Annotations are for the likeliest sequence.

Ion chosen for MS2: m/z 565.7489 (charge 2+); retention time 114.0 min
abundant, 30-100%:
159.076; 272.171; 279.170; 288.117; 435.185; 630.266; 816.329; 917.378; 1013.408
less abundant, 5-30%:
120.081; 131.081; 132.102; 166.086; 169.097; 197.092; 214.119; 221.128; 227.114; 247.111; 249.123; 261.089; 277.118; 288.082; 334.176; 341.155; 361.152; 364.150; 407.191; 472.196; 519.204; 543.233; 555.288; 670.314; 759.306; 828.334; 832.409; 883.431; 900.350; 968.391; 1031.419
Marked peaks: 227.114 -> y2 +HA; 341.155 -> y3 +N; 472.196 -> y4 +M; 543.233 -> y5 +A; 630.266 -> y6 +S; 759.306 -> y7 +E; 816.329 -> y8 +G; 917.378 -> y9 +T; 1031.419 -> y10 +N; 214.119 -> b2 +VN; 900.350 -> y9-17; 1013.408 -> y10-18; 197.092 -> b2-17; 288.117 -> internal TGE
Possible peptides:
1. VNTGESAMNHA (almost certain)
Chemical formula: C44H71N15O18S | Calculated monoisotopic mass: 1129.4822 Da | Precursor mass error: +0.9 ppm | Intensity explained: 46% | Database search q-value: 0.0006

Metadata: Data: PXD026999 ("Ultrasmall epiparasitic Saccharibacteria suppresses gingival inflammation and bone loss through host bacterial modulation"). The analysed material came from Schaalia odontolytica. Recorded for this sample: material: cell wall; medium: brain heart infusion (BHI) broth; time: 24 h growth; extract: mutanolysin-released cell wall proteins. Proteins were proteolysed with trypsin. The experiment used Orbitrap Fusion as its mass spectrometer.